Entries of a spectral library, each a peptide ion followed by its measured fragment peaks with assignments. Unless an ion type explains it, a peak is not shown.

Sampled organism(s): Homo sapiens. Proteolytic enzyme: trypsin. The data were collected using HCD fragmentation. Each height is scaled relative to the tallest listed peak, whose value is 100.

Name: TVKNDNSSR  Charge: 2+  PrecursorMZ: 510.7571
158.0925/1% (y1-17)
173.1283/94% (a2)
175.1189/5% (y1)
201.1232/18% (b2)
228.1705/2% (int. VK)
349.1826/5% (y3)
358.1726/2% (int. KND)
401.6932/1% (y7-18(2+))
402.1860/20% (y7-17(2+))
410.6985/100% (y7(2+))
443.2634/2% (b4)
446.1974/1% (y4-17)
460.2336/11% (y8(2+))
463.2253/20% (y4)
501.7530/8% (precursor-18(2+))
502.2458/13% (precursor-17(2+))
578.2518/14% (y5)
675.2692/4% (y6-17)
692.2953/69% (y6)
803.3651/5% (y7-17)
820.3896/65% (y7)
Confidence: 99%

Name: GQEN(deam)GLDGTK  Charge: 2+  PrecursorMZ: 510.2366
101.0714/5% (imm Q)
102.0554/7% (imm E)
129.1025/25% (y1-18)
130.0865/18% (y1-17)
147.1129/29% (y1)
158.0921/10% (a2)
169.0609/83% (b2-17)
186.0874/100% (b2)
248.1603/7% (y2)
298.1035/15% (b3-17)
305.1820/50% (y3)
315.1312/8% (b3)
353.1739/7% (y7(2+))
413.1297/5% (b4-17)
420.2086/36% (y4)
472.7213/10% (y9-18(2+))
501.7225/10% (precursor-17(2+))
533.2950/11% (y5)
590.3137/32% (y6)
687.3256/6% (y7-18)
688.3123/5% (y7-17)
705.3406/83% (y7)
816.3730/40% (y8-18)
834.3829/95% (y8)
Confidence: 99%